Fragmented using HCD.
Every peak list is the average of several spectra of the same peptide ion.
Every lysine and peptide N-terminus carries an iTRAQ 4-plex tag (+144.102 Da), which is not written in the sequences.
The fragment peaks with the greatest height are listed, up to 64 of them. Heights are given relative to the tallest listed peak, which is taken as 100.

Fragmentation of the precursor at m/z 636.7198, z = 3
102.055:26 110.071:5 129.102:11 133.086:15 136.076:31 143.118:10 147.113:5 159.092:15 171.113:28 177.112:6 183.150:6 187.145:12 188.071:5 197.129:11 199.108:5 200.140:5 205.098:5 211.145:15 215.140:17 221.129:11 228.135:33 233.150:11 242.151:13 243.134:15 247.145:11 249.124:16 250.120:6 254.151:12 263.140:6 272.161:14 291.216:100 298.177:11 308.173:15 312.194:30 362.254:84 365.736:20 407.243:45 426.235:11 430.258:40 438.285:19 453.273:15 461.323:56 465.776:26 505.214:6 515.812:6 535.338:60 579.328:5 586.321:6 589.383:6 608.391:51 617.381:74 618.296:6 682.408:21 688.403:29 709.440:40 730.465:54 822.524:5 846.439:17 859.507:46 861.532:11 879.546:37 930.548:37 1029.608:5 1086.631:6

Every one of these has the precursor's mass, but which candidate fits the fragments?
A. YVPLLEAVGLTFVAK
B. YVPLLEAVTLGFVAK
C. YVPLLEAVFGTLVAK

Choice A, YVPLLEAVGLTFVAK. Number of matched b and y ions: 15 for A, 12 for B and 11 for C.

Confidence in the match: 99%
Annotation: 102.055 (Imm-E); 136.076 (Imm-Y); 143.118 (int. AV-CO); 171.113 (int. AV); 183.150 (int. PL-CO); 187.145 (int. LT-CO); 197.129 (int. VP); 211.145 (int. PL); 215.140 (int. LT); 221.129 (int. TF-CO); 228.135 (int. AVG); 243.134 (int. LE); 247.145 (int. FV); 249.124 (int. TF); 254.151 (int. GLT-H2O); 272.161 (int. GLT); 291.216 (y1); 308.173 (b1); 362.254 (y2); 407.243 (b2); 453.273 (int. PLLE); 461.323 (y3); 589.383 (a4); 608.391 (y4); 617.381 (b4); 709.440 (y5); 730.465 (b5); 822.524 (y6); 859.507 (b6); 861.532 (y7-H2O); 879.546 (y7); 930.548 (b7); 1029.608 (b8); 1086.631 (b9)